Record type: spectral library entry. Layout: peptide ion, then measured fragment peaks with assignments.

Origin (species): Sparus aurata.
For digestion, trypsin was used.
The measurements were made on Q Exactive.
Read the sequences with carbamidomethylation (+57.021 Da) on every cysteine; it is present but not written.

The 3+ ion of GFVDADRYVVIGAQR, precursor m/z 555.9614
120.0809 = 100 "Imm-F" | 129.1019 = 16 | 133.0427 = 16 | 136.0755 = 29 "Imm-Y" | 138.7861 = 14 | 147.0123 = 13
158.0919 = 18 "y(1)-17" | 175.1185 = 26 "y(1)" | 177.1018 = 20 "a(2)" | 181.9505 = 15 | 252.2396 = 16 | 361.1143 = 18
374.2080 = 15 | 431.2345 = 42 "y(4)" | 442.2542 = 15 | 478.6994 = 16 | 544.3190 = 20 "y(5)" | 565.1049 = 17
624.3458 = 30 "y(11)^2" | 643.3885 = 23 "y(6)" | 681.8580 = 43 "y(12)^2" | 732.8899 = 16 | 735.7152 = 18 | 839.9513 = 19
941.8277 = 18 | 962.8214 = 17 | 1172.9913 = 19 | 1261.0065 = 17
Assignment confidence: 99%

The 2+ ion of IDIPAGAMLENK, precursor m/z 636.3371
88.3986 = 17 | 88.7900 = 16 | 90.5672 = 17 | 99.8751 = 18 | 113.8845 = 16 | 120.0809 = 19
125.8084 = 17 | 126.5086 = 15 | 129.1025 = 17 "y(1)-18" | 131.1961 = 18 | 136.0756 = 26 | 146.7181 = 16
147.1131 = 23 "y(1)" | 147.9700 = 15 | 183.1129 = 18 | 196.5549 = 20 | 201.1234 = 44 "a(2)" | 202.2931 = 21
207.8628 = 18 | 229.1183 = 61 "b(2)" | 232.2624 = 18 | 268.8751 = 17 | 297.8107 = 18 | 422.1149 = 23
423.0327 = 18 | 446.5298 = 19 | 465.7398 = 48 "y(9)^2" | 469.6963 = 17 | 503.2844 = 22 "y(4)" | 529.8095 = 20
634.3242 = 20 "y(5)" | 734.3129 = 23 | 765.4035 = 22 | 782.7540 = 21 | 833.4197 = 28 "y(8)" | 930.4713 = 100 "y(9)"
972.4009 = 23
Assignment confidence: 99%